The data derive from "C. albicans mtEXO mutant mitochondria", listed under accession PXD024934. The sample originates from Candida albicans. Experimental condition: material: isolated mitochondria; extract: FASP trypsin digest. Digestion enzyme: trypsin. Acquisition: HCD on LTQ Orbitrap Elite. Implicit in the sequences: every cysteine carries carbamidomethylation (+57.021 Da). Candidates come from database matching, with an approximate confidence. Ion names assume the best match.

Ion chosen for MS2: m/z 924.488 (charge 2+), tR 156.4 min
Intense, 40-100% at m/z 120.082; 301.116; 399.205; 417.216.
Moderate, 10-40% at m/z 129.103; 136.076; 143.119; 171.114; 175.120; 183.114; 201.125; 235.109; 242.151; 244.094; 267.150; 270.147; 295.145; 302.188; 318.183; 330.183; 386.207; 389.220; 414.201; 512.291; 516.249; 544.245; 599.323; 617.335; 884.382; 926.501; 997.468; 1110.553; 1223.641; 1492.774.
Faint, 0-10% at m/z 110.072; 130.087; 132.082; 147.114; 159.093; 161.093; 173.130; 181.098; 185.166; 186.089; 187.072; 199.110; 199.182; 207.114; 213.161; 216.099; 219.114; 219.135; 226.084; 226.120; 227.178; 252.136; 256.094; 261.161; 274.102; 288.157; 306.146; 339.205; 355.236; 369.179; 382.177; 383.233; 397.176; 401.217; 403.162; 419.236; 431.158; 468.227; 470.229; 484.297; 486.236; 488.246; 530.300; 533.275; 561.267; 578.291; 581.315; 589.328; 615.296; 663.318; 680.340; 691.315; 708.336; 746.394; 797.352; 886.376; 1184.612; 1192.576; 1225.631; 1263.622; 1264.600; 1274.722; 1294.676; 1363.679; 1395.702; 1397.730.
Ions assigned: y1 175.120 | y6 797.352 | y7 884.382 | y8 997.468 | y9 1110.553 | y10 1223.641 | y11 1294.676 | y13 1492.774 | b2 171.114 | b3 242.151 | a2 143.119
Match: GLANPTALLLSSCMMLR (99%)
Monoisotopic mass: 1846.9467 Da | Matched intensity: 16% | Protein match: Isocitrate dehydrogenase [NAD] subunit 2, mitochondrial (IDH2, A0A1D8PGS5) | Protein's organism: Candida albicans | Measured neutral mass: 1846.961 Da